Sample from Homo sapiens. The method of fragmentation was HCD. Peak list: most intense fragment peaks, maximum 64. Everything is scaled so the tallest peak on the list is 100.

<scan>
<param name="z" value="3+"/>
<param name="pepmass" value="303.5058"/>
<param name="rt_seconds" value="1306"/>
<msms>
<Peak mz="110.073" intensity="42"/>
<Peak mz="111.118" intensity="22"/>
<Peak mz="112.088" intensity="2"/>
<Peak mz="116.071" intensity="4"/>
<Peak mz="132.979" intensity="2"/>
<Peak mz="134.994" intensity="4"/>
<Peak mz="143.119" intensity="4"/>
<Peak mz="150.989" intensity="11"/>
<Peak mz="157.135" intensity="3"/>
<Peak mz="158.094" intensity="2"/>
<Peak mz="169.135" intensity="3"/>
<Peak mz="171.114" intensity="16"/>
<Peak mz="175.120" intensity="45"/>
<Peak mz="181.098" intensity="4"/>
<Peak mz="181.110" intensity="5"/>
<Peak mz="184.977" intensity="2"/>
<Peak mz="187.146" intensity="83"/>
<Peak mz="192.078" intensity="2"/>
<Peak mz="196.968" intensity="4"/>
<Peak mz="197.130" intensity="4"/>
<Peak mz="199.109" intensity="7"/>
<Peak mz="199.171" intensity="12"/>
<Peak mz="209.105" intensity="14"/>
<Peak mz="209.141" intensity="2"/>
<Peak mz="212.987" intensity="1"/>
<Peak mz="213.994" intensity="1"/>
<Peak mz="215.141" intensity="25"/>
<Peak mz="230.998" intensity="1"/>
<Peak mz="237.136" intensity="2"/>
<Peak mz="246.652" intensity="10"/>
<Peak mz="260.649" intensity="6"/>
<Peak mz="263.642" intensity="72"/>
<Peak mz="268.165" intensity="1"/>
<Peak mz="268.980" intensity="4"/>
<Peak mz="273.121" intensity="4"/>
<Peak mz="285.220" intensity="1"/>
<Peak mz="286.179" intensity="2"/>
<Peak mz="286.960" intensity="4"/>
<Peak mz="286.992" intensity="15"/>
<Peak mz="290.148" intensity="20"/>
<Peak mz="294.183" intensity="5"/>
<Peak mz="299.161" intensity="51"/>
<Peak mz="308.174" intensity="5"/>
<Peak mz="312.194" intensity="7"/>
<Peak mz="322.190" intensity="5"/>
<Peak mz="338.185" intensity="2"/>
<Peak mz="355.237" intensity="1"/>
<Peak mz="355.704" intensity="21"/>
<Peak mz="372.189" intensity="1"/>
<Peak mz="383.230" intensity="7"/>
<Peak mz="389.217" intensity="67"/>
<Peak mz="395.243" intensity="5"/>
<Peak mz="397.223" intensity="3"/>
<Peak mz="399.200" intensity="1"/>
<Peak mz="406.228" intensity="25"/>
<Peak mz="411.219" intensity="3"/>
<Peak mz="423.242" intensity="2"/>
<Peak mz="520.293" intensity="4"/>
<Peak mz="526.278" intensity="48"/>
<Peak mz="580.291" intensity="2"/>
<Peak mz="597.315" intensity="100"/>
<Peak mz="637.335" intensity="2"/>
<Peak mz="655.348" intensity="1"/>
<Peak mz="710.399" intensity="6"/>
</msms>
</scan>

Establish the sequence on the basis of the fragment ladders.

Precursor record: m/z 303.5058 | charge 3+ | neutral mass 907.496 Da.

y ions in order from the C-terminus, measured from water plus a proton (19.018):
y1 175.120: +156.102 = R
y2 290.148: +115.028 = D
y3 389.217: +99.069 = V
y4 526.278: +137.061 = H
y5 597.315: +71.037 = A
y6 710.399: +113.084 = L/I
What is left from the last y ion to MH+: 198.10 = possibly P + T

We read the b series from the N-terminus, starting from a proton (1.007):
b2 199.109: +198.102 = possibly P + T
b3 312.194: +113.085 = L/I
b4 383.230: +71.036 = A
b5 520.293: +137.063 = H
Step from the last b ion to MH+ less water: 370.20 = residues left unassigned

These singly charged ions give only part of the sequence: {198.102}LAHVDR. L = Leu or Ile.

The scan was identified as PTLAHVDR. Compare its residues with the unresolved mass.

PT weighs 198.100, for the gap of 198.102.
Its calculated mass is 907.488 Da, and the precursor gives 907.496.

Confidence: 99%
Ions assigned:
110.073 Imm-H
112.088 Imm-R-NH3
158.094 y1-NH3
171.114 a2
175.120 y1
181.098 b2-H2O
181.110 int(AH-CO)
187.146 int(TL-CO)
197.130 int(TL-H2O)
199.109 b2
209.105 int(AH)
209.141 int(HV-CO)
215.141 int(TL)
237.136 int(HV)
260.649 b5 2+
263.642 y4 2+
273.121 y2-NH3
286.179 int(TLA)
290.148 y2
294.183 b3-H2O
299.161 y5 2+
308.174 int(AHV)
312.194 b3
322.190 int(LAH)
355.237 a4
355.704 y6 2+
372.189 y3-NH3
383.230 b4
389.217 y3
397.223 y7-H2O 2+
406.228 y7 2+
520.293 b5
526.278 y4
580.291 y5-NH3
597.315 y5
710.399 y6